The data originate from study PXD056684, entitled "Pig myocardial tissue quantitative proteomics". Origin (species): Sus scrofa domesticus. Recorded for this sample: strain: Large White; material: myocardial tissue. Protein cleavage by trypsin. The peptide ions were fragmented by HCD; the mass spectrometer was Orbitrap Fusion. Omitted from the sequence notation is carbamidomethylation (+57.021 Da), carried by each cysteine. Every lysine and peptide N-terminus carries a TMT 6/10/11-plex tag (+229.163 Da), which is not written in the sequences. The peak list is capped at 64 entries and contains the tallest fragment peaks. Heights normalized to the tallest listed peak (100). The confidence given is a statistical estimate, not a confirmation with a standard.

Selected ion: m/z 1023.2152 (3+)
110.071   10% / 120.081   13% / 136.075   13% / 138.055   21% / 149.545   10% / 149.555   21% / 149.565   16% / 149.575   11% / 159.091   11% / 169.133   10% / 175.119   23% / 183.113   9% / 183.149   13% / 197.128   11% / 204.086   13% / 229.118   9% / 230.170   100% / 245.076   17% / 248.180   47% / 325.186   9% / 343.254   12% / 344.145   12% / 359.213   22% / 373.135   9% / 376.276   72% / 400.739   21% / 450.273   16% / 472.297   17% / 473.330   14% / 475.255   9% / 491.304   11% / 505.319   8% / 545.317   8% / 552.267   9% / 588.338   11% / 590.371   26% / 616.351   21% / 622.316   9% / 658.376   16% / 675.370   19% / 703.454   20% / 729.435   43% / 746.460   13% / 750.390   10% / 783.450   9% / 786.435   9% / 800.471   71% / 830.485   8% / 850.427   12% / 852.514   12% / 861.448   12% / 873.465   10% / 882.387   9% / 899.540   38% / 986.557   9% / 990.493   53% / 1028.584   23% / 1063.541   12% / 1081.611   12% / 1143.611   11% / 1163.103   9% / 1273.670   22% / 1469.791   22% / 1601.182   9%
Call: LSDALAVEDEQVVPVPLNVVESSSSVR (confidence 0.99)
Modified residues: only the fixed ones | Elemental formula: C130[13C]4H224N33[15N]O47 | Mass error: -1.6 ppm | Matched intensity: 39% | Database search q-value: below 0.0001 | Observed mass: 3066.624 Da | Residues the ladder does not order: S2-D3, E10-V13, P14-V15, P16-L17, V20-E21, S22-V26
Peak identities: {"whole tag": 230.170, "b6": 800.471, "b5": 729.435, "b7": 899.540, "y1": 175.119, "b8": 1028.584, "y12": 1273.670, "y14": 1469.791, "b4": 616.351, "y8": 850.427, "internal-VED": 344.145, "y10": 1063.541, "b1": 343.254, "b9": 1143.611, "y9^2": 475.255, "internal-PLN": 325.186, "internal-DEQ": 373.135, "y6": 622.316, "b3": 545.317}